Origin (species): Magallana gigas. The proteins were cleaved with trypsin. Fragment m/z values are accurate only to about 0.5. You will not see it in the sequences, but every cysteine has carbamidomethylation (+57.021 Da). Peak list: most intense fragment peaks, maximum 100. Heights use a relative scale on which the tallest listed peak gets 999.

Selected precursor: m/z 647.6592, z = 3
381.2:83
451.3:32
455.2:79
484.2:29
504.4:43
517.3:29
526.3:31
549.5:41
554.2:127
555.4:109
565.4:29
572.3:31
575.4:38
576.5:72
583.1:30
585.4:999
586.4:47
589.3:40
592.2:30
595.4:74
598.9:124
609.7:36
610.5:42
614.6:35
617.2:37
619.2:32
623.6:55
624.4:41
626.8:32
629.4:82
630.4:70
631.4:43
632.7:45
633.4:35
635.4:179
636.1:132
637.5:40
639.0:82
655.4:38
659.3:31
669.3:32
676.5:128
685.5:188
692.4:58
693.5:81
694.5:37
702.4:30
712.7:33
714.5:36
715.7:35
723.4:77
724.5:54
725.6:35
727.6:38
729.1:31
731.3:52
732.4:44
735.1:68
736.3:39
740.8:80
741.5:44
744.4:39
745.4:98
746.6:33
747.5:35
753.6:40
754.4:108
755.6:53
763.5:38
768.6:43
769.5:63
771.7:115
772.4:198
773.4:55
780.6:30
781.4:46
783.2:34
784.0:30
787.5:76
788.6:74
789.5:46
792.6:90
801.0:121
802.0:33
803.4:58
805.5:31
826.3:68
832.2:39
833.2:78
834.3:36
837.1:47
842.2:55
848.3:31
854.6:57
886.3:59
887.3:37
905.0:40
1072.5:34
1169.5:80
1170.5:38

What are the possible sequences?
EEVDVSLPWYQTLFSK (99%)

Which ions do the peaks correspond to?
381.2 (y_3); 595.4 (y_5); 723.4 (y_6); 1072.5 (y_8); 1169.5 (y_9); 585.4 (y_9^2); 685.5 (y_11^2); 792.6 (y_13^2); 572.3 (b_5); 659.3 (b_6); 772.4 (b_7); 676.5 (y_11-H2O^2); 455.2 (b_4-H2O); 554.2 (b_5-H2O); 754.4 (b_7-H2O); 773.4 (b_7 13C); 1170.5 (y_9 13C)

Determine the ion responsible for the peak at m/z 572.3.
For m/z 572.3, the assignment is b_5: the first 5 residues (EEVDV), charge 1+.

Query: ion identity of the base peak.
m/z 585.4, ion y_9^2, the last 9 residues (PWYQTLFSK), charge 2+.